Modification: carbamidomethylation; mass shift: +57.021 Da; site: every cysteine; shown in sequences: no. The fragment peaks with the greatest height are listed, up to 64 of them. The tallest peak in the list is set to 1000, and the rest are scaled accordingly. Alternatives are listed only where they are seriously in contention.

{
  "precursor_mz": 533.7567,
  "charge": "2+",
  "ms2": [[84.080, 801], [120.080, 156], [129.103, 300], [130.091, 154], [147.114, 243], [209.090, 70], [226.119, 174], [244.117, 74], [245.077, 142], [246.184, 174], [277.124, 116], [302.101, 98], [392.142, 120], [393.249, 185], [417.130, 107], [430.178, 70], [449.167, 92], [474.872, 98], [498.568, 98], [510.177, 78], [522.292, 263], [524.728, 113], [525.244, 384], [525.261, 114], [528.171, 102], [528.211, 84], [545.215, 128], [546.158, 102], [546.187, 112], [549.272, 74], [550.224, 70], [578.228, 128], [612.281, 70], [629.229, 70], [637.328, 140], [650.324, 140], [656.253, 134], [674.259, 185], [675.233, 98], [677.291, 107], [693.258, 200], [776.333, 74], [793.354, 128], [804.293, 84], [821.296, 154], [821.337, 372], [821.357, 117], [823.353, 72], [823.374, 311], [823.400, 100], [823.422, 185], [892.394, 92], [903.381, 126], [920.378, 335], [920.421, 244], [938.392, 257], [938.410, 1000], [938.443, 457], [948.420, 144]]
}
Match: KDGEDEFVK (prob. 99%)
Monoisotopic mass: 1065.4979 Da | Precursor mass error: +0.9 ppm | Protein match: LINE-1 type transposase domain-containing protein 1 (L1TD1, Q5T7N2) | Species: Homo sapiens | Precursor neutral mass: 1065.499 Da
Annotation:
m/z 84.080: immonium K-NH3
m/z 120.080: immonium F
m/z 129.103: y_1-H2O
m/z 147.114: y_1
m/z 226.119: b_2-H2O
m/z 246.184: y_2
m/z 302.101: internal DGE
m/z 393.249: y_3
m/z 522.292: y_4
m/z 525.244: parent-NH3(2+)
m/z 545.215: b_5
m/z 637.328: y_5
m/z 656.253: b_6-H2O
m/z 674.259: b_6
m/z 804.293: b_7-NH3
m/z 821.337: b_7
m/z 823.374: y_7
m/z 903.381: b_8-NH3
m/z 938.410: y_8

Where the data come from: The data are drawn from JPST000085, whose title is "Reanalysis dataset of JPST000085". Organism: Homo sapiens. Sample conditions: strain: 585A1 induced pluripotent stem cell line; material: cells. Digestion: trypsin. Mass spectrometer used: TripleTOF 5600.